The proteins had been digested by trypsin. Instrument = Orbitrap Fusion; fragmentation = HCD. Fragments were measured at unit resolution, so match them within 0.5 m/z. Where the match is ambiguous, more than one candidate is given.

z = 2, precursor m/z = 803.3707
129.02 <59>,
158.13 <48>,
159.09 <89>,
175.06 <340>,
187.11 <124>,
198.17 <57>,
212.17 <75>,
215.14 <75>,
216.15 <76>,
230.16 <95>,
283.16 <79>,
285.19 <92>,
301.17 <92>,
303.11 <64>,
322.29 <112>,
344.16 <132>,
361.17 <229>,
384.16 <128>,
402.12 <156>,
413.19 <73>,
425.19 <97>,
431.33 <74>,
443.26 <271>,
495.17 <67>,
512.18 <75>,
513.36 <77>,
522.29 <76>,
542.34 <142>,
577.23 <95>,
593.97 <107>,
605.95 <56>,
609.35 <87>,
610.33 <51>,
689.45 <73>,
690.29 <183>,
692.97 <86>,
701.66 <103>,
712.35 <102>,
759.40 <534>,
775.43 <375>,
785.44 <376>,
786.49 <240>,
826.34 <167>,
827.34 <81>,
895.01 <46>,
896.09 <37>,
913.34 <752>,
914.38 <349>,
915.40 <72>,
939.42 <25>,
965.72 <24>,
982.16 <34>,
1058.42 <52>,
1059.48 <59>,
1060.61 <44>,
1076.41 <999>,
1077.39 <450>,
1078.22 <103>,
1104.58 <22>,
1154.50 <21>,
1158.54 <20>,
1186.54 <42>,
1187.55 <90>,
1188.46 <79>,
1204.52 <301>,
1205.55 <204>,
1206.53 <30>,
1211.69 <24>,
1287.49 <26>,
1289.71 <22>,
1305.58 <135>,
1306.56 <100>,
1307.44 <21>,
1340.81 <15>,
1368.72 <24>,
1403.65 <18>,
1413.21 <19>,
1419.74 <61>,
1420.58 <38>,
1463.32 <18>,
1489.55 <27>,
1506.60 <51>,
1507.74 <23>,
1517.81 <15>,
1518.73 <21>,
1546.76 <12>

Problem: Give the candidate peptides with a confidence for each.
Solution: VSNTQYSNCSSIFR
Estimated probability: 99%
Next best: -

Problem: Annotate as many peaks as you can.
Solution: 175.06 y1 | 322.29 y2 | 522.29 y4 | 609.35 y5 | 712.35 y6 | 826.34 y7 | 913.34 y8 | 1076.41 y9 | 1204.52 y10 | 1305.58 y11 | 1506.60 y13 | 187.11 b2 | 301.17 b3 | 402.12 b4 | 158.13 y1-NH3 | 1058.42 y9-H2O | 1059.48 y9-NH3 | 1186.54 y10-H2O | 1187.55 y10-NH3 | 593.97 y10-H2O²⁺ | 1287.49 y11-H2O | 1489.55 y13-NH3 | 283.16 b3-H2O | 384.16 b4-H2O | 512.18 b5-H2O | 1154.50 b11-NH3 | 159.09 a2 | 827.34 y7 M+1 | 914.38 y8 M+1 | 1060.61 y9-NH3 M+1 | 1077.39 y9 M+1 | 1188.46 y10-NH3 M+1 | 1205.55 y10 M+1 | 1306.56 y11 M+1 | 1507.74 y13 M+1

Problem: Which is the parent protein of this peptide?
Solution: DNA polymerase delta subunit 2 (pold2, O93610), residues 27 to 40 (shared; other genes: 1).

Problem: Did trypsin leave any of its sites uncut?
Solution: It has none.

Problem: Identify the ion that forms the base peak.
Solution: The ion at m/z 1076.41 is y9, corresponding to the last 9 residues (YSNCSSIFR), charge 1+.